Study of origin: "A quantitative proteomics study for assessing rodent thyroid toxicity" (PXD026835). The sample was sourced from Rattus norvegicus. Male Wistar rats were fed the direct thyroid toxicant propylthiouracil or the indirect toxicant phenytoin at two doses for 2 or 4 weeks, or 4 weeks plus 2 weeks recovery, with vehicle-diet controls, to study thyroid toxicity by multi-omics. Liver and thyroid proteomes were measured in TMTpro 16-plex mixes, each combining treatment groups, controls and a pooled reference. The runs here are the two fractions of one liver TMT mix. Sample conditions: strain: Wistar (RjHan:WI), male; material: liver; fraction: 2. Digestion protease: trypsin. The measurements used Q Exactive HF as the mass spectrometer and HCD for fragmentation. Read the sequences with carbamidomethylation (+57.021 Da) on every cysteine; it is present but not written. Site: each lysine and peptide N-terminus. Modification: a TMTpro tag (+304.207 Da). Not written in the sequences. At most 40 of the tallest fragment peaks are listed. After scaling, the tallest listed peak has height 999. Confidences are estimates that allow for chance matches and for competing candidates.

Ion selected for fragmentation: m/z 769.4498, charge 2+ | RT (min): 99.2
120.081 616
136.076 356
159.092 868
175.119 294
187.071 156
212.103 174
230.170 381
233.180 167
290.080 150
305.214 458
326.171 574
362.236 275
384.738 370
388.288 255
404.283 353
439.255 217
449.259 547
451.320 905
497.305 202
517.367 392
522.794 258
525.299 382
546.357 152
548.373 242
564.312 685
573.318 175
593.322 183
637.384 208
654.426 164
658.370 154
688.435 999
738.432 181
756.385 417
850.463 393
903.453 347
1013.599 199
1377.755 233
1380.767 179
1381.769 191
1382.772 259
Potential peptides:
- GYPIDILLSSR	0.90
Molecular formula: C64[13C]7H117N15[15N]2O20
Theoretical neutral mass: 1536.8836 Da
Precursor error: +0.9 ppm
Protein: Flavin-containing monooxygenase 5 (Fmo5, Q8K4C0)
Location: 229-239
Observed mass: 1536.885 Da
Ions assigned: immonium Y = 136.076; y1 = 175.119; whole tag = 305.214; PID internal = 326.171; b1 = 362.236; PIDI internal = 439.255; a2 = 497.305; b2 = 525.299; y6 = 688.435; b5 = 850.463; y9 = 1013.599